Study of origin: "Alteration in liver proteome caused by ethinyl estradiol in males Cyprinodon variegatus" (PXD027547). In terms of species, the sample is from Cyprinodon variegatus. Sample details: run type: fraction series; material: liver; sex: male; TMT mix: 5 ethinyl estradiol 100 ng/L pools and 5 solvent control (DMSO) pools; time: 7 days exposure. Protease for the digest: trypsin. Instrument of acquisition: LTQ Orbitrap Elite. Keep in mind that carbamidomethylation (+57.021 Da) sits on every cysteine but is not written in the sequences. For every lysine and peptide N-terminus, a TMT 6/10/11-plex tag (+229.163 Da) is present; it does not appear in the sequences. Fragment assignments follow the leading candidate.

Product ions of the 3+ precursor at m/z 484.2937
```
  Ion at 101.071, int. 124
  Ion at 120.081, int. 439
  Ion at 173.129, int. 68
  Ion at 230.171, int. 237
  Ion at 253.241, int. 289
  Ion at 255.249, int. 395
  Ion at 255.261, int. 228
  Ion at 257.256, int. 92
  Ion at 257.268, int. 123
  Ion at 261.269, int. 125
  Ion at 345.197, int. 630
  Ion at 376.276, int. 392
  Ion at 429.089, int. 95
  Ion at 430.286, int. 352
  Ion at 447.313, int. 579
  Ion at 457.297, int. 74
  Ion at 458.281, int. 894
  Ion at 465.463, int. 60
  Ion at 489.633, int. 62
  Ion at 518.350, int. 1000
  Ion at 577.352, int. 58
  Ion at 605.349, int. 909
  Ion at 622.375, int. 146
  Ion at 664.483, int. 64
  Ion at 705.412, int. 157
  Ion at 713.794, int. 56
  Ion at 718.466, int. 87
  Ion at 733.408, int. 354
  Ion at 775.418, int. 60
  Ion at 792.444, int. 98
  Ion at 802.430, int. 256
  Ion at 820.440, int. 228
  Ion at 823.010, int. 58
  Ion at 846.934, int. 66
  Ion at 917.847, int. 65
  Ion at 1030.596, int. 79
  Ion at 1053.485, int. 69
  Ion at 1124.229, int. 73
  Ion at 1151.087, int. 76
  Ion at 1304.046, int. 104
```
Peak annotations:
| m/z | ion |
|---|---|
| 376.276 | y1 |
| 447.313 | y2 |
| 518.350 | y3 |
| 718.466 | y5 |
| 345.197 | b1 |
| 458.281 | b2 |
| 605.349 | b3 |
| 733.408 | b4 |
| 820.440 | b5 |
| 802.430 | b5-H2O |
| 430.286 | a2 |
| 577.352 | a3 |
| 705.412 | a4 |
| 792.444 | a5 |
| 101.071 | Imm-Q |
| 120.081 | Imm-F |
| 230.171 | cleaved tag |
Hits: {"DIFQSIAAK": 0.99}
Modified residues: only the fixed ones | Calculated monoisotopic mass: 1449.8597 Da | Matched intensity: 73% | From protein: 6-phosphogluconate dehydrogenase, decarboxylating (A0A3Q2FZD7) | Position in protein: 155-163 | Precursor neutral mass: 1449.859 Da